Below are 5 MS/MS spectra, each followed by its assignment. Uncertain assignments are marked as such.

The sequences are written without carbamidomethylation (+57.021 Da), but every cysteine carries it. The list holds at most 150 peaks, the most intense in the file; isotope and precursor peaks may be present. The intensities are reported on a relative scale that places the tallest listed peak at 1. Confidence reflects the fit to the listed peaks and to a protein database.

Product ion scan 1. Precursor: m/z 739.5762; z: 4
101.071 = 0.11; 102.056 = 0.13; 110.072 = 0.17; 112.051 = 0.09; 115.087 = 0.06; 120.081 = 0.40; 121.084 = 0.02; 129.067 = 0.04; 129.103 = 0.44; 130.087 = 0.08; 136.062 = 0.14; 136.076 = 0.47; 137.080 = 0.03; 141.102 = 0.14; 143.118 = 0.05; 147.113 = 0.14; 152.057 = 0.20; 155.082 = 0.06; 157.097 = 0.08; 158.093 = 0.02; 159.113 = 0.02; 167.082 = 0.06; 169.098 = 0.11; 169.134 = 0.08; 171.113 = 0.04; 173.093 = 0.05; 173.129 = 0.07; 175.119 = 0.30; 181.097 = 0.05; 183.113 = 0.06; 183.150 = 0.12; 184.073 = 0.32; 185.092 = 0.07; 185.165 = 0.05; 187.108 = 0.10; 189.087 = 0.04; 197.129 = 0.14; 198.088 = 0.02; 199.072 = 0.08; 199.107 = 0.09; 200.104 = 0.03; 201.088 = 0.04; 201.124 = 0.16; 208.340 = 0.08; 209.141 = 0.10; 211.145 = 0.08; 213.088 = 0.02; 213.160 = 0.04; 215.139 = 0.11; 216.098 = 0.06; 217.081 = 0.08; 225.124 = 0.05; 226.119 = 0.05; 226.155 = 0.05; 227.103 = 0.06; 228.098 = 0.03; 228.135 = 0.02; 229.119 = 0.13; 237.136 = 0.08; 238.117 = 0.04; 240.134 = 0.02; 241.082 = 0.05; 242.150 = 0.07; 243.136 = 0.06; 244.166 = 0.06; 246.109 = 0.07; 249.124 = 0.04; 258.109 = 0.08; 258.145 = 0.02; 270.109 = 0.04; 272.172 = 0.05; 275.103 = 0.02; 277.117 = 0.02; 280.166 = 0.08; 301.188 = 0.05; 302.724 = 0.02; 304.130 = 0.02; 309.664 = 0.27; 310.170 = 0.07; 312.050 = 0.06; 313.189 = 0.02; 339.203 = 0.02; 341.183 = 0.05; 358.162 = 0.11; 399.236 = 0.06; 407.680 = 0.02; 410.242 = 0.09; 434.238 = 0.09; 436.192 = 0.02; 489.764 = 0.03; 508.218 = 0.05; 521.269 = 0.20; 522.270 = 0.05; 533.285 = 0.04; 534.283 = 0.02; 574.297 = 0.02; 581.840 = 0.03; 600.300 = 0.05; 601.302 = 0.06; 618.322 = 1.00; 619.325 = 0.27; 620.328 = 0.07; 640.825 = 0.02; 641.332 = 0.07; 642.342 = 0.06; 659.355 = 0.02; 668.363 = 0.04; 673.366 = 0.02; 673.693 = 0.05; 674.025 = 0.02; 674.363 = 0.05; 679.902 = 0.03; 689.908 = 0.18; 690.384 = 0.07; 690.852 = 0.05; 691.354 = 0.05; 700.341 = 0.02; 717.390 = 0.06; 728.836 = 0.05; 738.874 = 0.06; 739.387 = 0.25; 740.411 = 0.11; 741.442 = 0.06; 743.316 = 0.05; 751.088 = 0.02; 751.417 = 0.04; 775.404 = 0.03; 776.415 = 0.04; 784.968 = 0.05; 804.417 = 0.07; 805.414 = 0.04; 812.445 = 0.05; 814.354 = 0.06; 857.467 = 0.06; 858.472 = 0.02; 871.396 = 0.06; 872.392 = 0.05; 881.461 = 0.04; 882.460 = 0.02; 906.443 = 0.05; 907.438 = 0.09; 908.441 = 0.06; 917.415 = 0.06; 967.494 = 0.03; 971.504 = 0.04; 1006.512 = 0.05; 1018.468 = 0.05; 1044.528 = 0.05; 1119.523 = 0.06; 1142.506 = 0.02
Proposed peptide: VRCES(+79.97)EAGSQLQEFASEYSVPSTTGR (prob. 70%); VRCESEAGS(+79.97)QLQEFASEYSVPSTTGR (prob. 10%)
The doubt is over which residue is modified.
Peak annotations for the leading candidate: imm Q 101.071; imm E 102.056; b2-NH3++ 120.081; imm Y 136.076; imm Y isotope 137.080; y1-NH3+ 158.093; y1+ 175.119; internal AGS-H2O 198.088; internal AGS 216.098; internal EAG 258.109; y6++ 309.664; b7-H3PO4++ 407.680; y4+ 434.238; b8-H3PO4++ 436.192; y5+ 521.269; y5+ isotope 522.270; y6+ 618.322; y6+ isotope 619.325; y6+ 2nd isotope 620.328; y7+ 717.390; b13-H3PO4++ 728.836; b6-H3PO4+ 743.316; y8+ 804.417; y8+ isotope 805.414; b7-H3PO4+ 814.354; y9+ 967.494

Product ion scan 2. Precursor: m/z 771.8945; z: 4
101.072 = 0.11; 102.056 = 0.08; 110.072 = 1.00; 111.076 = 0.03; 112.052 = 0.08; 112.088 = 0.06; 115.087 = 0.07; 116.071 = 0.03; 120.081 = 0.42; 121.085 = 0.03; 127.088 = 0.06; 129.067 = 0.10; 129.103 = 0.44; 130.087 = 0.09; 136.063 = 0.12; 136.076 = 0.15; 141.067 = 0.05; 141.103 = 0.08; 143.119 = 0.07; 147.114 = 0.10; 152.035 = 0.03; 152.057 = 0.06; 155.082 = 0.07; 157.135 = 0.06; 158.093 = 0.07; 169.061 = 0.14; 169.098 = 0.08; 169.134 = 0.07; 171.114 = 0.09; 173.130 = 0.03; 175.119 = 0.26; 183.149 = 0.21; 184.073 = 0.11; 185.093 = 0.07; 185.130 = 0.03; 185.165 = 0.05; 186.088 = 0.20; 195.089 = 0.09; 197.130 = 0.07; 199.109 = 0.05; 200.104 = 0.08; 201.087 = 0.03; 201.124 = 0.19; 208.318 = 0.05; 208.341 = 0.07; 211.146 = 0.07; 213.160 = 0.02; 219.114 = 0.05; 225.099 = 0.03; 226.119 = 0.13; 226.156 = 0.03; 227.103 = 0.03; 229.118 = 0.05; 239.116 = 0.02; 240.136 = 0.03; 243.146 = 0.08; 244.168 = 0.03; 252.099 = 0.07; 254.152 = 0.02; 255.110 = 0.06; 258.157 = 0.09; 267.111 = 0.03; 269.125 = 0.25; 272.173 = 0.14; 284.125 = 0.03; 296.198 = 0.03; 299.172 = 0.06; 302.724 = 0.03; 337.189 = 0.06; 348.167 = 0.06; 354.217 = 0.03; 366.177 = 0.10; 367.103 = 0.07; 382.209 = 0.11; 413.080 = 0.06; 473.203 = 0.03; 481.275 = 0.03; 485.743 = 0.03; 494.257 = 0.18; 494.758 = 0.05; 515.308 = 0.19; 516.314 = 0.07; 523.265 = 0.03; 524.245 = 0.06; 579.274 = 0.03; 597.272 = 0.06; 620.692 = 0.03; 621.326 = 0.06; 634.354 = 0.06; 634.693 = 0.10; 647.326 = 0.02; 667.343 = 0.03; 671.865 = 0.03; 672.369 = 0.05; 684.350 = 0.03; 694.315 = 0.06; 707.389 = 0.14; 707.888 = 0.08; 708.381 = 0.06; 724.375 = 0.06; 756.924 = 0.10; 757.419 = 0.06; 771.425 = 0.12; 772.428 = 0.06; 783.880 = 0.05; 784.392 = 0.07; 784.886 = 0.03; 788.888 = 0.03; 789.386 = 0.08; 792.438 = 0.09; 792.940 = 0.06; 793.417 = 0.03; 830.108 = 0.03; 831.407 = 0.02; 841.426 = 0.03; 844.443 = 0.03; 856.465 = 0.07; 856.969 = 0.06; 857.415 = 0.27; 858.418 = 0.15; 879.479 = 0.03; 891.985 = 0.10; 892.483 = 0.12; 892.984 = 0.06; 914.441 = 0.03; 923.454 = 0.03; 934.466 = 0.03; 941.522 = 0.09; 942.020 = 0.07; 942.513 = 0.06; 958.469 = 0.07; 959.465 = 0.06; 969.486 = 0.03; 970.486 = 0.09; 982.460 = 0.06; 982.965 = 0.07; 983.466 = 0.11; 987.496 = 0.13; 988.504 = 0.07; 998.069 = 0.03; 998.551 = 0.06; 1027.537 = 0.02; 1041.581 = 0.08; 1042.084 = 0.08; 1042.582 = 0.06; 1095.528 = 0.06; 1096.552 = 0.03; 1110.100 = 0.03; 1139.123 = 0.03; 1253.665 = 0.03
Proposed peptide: GQT(+79.97)LVETGHSIVAQAVALNKPPYDSRPR (prob. 95%)
Peak annotations: imm Q 101.072; imm E 102.056; imm H 110.072; imm H isotope 111.076; imm R-NH3 112.088; imm Y 136.076; internal VA-CO 143.119; internal AL-CO 157.135; a2+ 158.093; b2-NH3+ 169.061; internal VA 171.114; internal SI-CO 173.130; y1+ 175.119; internal AL 185.130; internal LV-CO 185.165; b2+ 186.088; internal GH 195.089; internal AQ 200.104; internal SI 201.124; internal LV 213.160; internal HS 225.099; internal KP 226.156; internal VE 229.118; internal NK 243.146; y4++ 258.157; b3-H3PO4+ 269.125; y2+ 272.173; internal VAQ 299.172; b3+ 367.103; b4-H3PO4+ 382.209; internal PPYD 473.203; b5-H3PO4+ 481.275; y8-NH3++ 485.743; y8++ 494.257; y8++ isotope 494.758; y4+ 515.308; y4+ isotope 516.314; y11++ 671.865; y12++ 707.389; y12++ isotope 707.888; y13++ 756.924; y13++ isotope 757.419; y14++ 792.438; y14++ isotope 792.940; y15++ 856.465; y15++ isotope 856.969; b18-H3PO4++ 879.479; y16++ 891.985; y16++ isotope 892.483; y16++ 2nd isotope 892.984; y17++ 941.522; y17++ isotope 942.020; y8-H2O+ 969.486; y8-NH3+ 970.486; y8+ 987.496; y8+ isotope 988.504; y18++ 998.069; y19++ 1041.581; y19++ isotope 1042.084; y19++ 2nd isotope 1042.582; y20++ 1110.100; y23++ 1253.665

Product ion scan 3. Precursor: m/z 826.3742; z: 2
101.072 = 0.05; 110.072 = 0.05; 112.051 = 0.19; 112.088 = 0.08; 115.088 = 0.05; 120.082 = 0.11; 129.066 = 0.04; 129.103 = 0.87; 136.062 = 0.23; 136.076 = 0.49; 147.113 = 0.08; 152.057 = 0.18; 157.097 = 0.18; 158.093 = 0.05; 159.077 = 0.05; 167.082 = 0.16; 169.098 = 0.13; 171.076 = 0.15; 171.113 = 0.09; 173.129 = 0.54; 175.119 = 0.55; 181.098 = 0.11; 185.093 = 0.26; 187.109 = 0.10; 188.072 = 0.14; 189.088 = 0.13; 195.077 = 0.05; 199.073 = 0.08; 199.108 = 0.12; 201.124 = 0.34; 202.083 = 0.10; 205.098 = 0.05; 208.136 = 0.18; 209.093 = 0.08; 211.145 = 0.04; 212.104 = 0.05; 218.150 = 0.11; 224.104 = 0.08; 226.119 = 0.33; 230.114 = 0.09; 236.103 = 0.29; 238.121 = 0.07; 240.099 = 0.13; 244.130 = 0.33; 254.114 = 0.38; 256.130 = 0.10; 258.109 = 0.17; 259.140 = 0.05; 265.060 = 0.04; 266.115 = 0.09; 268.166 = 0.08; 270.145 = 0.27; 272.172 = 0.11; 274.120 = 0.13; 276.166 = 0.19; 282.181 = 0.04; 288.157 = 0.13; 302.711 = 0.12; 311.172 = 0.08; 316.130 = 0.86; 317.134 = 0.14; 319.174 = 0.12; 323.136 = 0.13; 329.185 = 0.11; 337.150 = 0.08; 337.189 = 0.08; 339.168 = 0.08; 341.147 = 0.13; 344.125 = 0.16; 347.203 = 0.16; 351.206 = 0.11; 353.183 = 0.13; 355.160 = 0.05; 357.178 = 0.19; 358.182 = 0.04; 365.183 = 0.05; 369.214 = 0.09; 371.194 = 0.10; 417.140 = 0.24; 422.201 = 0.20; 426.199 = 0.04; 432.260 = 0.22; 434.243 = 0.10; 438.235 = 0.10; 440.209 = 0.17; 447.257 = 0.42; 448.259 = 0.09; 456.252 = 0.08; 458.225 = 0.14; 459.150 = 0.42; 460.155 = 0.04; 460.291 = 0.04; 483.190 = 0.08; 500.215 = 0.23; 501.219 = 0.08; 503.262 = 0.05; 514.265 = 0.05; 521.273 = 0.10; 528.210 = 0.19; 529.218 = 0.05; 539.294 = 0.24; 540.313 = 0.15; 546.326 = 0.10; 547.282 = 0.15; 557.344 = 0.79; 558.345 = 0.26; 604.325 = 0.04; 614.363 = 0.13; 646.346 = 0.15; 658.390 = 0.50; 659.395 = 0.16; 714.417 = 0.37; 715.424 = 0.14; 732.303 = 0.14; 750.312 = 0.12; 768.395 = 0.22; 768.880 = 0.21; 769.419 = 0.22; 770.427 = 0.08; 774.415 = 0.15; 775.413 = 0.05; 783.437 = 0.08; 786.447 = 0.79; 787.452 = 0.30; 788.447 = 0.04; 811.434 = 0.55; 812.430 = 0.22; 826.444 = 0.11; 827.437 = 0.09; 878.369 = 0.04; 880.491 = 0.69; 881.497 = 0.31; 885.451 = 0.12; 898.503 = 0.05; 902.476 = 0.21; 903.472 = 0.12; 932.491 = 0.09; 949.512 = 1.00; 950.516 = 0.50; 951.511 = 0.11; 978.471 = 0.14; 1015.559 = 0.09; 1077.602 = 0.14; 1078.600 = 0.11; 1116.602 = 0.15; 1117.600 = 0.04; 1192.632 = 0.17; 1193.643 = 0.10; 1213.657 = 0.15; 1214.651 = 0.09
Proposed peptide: (+42.01)-S(+79.97)SYDKYQTPLATR (prob. 60%); (+42.01)-SS(+79.97)YDKYQTPLATR (prob. 30%)
The doubt is over which residue is modified.
Peak annotations for the leading candidate: imm Q 101.072; imm R-NH3 112.088; imm Y 136.076; y1-NH3+ 158.093; y1+ 175.119; b2-H3PO4+ 199.073; y2-NH3+ 259.140; y2+ 276.166; internal PLA 282.181; y3+ 347.203; y4+ 460.291; internal KYQT 521.273; y5-NH3+ 540.313; y5+ 557.344; y5+ isotope 558.345; y6+ 658.390; y6+ isotope 659.395; y7-NH3+ 769.419; y7-NH3+ isotope 770.427; y7+ 786.447; y7+ isotope 787.452; y8-NH3+ 932.491; y8+ 949.512; y8+ isotope 950.516; y8+ 2nd isotope 951.511; y9+ 1077.602; y9+ isotope 1078.600; y10+ 1192.632; y10+ isotope 1193.643

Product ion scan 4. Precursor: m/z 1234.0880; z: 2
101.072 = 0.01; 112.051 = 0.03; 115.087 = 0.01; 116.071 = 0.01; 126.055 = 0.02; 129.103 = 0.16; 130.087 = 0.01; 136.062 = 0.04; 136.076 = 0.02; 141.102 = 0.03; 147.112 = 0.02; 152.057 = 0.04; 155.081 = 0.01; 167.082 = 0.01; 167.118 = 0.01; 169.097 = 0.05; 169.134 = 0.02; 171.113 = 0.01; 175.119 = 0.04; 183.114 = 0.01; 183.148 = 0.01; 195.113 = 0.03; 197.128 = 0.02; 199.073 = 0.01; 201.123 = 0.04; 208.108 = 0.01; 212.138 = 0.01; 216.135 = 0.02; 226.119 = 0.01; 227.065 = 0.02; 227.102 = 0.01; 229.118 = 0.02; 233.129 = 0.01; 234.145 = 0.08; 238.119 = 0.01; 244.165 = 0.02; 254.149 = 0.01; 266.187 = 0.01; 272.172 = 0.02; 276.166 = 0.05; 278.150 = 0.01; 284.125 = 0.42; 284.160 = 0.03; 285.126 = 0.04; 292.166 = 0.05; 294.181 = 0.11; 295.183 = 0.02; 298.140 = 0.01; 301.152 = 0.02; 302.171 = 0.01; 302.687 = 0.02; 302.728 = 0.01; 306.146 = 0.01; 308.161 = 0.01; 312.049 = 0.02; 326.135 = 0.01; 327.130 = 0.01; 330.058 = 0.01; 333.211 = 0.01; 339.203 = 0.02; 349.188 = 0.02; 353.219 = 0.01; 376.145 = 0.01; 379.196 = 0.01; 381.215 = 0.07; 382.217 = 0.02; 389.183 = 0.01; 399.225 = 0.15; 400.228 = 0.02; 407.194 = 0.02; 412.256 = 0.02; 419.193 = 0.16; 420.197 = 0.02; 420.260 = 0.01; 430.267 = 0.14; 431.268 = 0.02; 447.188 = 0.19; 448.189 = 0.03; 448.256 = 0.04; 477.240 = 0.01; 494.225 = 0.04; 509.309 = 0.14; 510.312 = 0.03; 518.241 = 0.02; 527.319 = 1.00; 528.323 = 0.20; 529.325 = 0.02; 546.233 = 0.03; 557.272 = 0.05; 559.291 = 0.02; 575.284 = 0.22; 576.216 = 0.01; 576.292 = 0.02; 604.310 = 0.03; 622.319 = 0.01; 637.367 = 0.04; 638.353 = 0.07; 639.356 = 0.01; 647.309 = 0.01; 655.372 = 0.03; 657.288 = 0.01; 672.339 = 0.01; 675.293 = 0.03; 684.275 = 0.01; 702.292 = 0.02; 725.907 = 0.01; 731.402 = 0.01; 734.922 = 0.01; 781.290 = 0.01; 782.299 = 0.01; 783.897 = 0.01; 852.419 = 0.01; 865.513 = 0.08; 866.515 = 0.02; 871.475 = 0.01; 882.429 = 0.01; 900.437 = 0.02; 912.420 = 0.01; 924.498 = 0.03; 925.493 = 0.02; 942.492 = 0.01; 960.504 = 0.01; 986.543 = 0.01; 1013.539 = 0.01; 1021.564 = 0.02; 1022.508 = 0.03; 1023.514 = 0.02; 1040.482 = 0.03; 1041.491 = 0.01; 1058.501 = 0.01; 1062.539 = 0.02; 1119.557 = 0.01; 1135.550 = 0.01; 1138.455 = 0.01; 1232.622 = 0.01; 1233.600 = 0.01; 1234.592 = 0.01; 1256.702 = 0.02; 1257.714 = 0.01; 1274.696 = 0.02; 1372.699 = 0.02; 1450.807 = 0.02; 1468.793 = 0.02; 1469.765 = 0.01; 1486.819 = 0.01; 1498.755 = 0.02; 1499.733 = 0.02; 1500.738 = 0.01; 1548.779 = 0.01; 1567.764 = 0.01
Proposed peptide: EVPADYKPPT(+79.97)AVSS(+79.97)PIQPPVSK (prob. 60%); EVPADYKPPT(+79.97)AVS(+79.97)SPIQPPVSK (prob. 30%)
The doubt is over which residue is modified.
Peak annotations for the leading candidate: imm Q 101.072; y1-H2O+ 129.103; y1-NH3+ 130.087; imm Y 136.076; internal PA-CO 141.102; y1+ 147.112; internal PP-CO 167.118; internal PA 169.097; internal VP-CO 169.134; internal AV 171.113; internal PP 195.113; internal VP 197.128; a2+ 201.123; y2-H2O+ 216.135; internal QP 226.119; b2+ 229.118; y2+ 234.145; internal PAD 284.125; internal PVS 284.160; internal PAD isotope 285.126; internal YK 292.166; internal PPV 294.181; internal PPV isotope 295.183; b3-H2O+ 308.161; y3+ 333.211; internal PIQ 339.203; b4-H2O+ 379.196; internal PPVS 381.215; internal PPVS isotope 382.217; internal DYK 407.194; y4-H2O+ 412.256; y4+ 430.267; y4+ isotope 431.268; internal PADY 447.188; internal PADY isotope 448.189; b5-H2O+ 494.225; y5-H2O+ 509.309; y5-H2O+ isotope 510.312; y5+ 527.319; y5+ isotope 528.323; y5+ 2nd isotope 529.325; internal PPT(+79.97)AV 546.233; internal PADYK 575.284; internal PADYK isotope 576.292; y6-H2O+ 637.367; y6-NH3+ 638.353; y6-NH3+ isotope 639.356; y6+ 655.372; b6-H2O+ 657.288; internal PADYKP 672.339; b6+ 675.293; y15-H3PO4++ 783.897; y8+ 865.513; y8+ isotope 866.515; b8-H2O+ 882.429; b8+ 900.437; y10-H3PO4+ 1021.564; y19-H3PO4++ 1022.508; y10+ 1119.557; y13-H3PO4+ 1372.699; y14-H3PO4+ 1469.765

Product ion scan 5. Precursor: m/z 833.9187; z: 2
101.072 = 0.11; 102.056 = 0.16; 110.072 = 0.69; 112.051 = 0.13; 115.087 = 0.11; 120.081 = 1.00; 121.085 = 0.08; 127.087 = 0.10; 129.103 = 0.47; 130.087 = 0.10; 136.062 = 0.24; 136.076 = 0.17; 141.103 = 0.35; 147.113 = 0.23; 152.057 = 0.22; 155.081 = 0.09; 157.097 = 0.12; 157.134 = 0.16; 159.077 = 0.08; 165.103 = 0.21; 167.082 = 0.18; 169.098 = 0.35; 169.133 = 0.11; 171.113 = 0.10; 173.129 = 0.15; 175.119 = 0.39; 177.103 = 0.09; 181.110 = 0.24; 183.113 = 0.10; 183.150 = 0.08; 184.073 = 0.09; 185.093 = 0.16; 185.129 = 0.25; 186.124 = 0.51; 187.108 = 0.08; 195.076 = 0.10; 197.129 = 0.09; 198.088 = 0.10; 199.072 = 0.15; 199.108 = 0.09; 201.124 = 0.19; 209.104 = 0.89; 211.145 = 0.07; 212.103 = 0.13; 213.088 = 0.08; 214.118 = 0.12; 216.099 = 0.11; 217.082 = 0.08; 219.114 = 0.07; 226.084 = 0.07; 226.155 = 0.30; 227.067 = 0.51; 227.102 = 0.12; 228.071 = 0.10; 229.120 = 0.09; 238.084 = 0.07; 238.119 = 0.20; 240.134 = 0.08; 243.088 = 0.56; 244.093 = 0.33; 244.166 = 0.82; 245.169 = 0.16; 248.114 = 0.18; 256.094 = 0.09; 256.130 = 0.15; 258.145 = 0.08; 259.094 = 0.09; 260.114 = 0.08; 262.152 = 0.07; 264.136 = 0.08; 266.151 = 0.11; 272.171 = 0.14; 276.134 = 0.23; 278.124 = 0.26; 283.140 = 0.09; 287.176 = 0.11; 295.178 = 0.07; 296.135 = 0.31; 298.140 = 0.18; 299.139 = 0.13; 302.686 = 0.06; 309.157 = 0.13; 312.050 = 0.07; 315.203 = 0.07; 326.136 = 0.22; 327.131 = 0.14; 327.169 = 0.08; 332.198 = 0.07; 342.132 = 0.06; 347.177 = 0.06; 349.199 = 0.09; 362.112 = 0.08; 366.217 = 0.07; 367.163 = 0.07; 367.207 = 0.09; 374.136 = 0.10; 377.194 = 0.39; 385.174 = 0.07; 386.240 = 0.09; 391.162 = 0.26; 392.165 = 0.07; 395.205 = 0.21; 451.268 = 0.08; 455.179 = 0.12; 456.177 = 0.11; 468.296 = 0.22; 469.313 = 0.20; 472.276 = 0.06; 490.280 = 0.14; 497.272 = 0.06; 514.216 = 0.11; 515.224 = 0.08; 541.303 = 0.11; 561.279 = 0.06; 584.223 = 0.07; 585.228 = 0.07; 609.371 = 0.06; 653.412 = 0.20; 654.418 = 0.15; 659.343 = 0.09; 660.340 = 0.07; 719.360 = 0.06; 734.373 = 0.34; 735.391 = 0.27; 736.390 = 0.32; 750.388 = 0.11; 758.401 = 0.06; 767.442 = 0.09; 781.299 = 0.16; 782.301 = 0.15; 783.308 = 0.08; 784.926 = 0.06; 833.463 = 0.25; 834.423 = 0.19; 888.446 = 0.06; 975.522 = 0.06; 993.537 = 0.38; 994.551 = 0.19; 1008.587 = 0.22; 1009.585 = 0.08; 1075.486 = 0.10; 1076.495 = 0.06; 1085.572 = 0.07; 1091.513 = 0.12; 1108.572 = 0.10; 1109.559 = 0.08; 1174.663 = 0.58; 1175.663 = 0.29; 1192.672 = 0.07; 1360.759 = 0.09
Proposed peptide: HASVPS(+79.97)PTTQLPPVR (prob. 90%)
Peak annotations: imm Q 101.072; imm H 110.072; y1+ 175.119; a2+ 181.110; b2+ 209.104; internal ASV-H2O 240.134; internal ASV 258.145; b3-H2O+ 278.124; b3+ 296.135; internal PS(+79.97)P 362.112; a4+ 367.207; b4-H2O+ 377.194; b4+ 395.205; y4-NH3+ 451.268; y4+ 468.296; internal PTTQL 541.303; b6-H3PO4+ 561.279; prec-H3PO4++ 784.926; y9+ 1008.587; y9+ isotope 1009.585; y11-H3PO4+ 1174.663; y11-H3PO4+ isotope 1175.663; y13-H3PO4+ 1360.759

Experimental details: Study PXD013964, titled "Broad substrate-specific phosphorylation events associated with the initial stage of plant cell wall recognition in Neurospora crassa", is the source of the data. Material from Neurospora crassa was analysed. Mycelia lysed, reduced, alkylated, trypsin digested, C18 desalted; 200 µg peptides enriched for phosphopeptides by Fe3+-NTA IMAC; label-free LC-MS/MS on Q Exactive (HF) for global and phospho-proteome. Protease: trypsin.